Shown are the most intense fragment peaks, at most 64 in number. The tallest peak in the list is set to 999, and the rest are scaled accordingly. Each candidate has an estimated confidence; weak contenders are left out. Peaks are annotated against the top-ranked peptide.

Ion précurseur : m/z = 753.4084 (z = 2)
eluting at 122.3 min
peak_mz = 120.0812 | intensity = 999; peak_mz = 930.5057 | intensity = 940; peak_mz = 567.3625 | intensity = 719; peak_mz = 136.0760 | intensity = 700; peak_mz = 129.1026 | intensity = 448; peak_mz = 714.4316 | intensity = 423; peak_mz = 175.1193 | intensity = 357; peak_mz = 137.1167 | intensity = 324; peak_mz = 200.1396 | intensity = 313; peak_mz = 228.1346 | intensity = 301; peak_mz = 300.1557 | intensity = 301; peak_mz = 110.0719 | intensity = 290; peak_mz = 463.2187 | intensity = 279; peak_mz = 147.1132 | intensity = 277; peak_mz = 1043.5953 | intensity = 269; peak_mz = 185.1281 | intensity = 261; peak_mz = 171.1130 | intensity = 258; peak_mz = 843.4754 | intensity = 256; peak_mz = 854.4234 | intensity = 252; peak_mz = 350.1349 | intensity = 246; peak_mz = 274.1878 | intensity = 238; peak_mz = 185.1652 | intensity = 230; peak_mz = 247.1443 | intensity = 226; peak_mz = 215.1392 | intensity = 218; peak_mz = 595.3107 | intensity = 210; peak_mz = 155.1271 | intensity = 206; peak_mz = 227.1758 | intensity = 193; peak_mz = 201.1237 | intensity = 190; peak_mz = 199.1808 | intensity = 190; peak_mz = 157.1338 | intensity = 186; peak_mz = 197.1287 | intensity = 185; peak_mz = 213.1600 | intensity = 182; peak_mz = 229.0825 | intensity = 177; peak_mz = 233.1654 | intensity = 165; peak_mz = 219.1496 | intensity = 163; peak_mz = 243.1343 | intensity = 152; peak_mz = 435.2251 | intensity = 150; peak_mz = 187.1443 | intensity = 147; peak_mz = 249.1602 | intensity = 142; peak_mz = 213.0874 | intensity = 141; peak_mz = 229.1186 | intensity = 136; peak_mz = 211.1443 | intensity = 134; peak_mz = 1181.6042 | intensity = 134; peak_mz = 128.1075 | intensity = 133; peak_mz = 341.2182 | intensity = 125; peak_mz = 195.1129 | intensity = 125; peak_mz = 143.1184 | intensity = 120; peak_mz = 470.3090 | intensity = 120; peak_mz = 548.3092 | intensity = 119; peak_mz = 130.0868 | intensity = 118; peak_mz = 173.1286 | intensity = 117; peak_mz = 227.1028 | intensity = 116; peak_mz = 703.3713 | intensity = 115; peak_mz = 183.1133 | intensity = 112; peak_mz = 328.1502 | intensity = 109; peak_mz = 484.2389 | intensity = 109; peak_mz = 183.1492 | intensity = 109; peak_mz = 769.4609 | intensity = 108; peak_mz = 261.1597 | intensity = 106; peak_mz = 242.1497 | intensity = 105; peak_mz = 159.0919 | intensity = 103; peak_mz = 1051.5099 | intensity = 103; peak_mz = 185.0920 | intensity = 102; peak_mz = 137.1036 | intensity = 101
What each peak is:
- y1, 175.1193
- y2, 274.1878
- y4, 470.3090
- y5, 567.3625
- y6, 714.4316
- y7, 843.4754
- y8, 930.5057
- y9, 1043.5953
- b2, 171.1130
- b3, 300.1557
- b4, 463.2187
- a2, 143.1184
- a4, 435.2251
- LS-CO internal, 173.1286
- LS-H2O internal, 183.1133
- PP internal, 195.1129
- PV internal, 197.1287
- LS internal, 201.1237
- GEY internal, 350.1349
- imm F, 120.0812
- imm Y, 136.0760
Peptide call: LGEYLSEFPPVVR
P(correct): 99%
Runners-up: none in contention
Modifications: none; Formula: C71H108N16O20; Mass error: +6.4 ppm; Backbone bonds with an ion: 10 of 12; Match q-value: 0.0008; From protein: Deoxyribodipyrimidine photo-lyase (phr, Q24443); Neutral mass: 1504.802 Da; Order taken from the database: L1-G2, P10-V11

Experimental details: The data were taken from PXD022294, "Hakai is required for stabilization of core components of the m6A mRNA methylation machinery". The sample was obtained from Drosophila melanogaster. Sample details: strain: S2R+; material: cells; silac mix: Hakai knockdown (heavy) vs lacZ control knockdown (light), forward. Proteins were cut into peptides with trypsin. Spectra from Q Exactive Plus, fragmentation method HCD.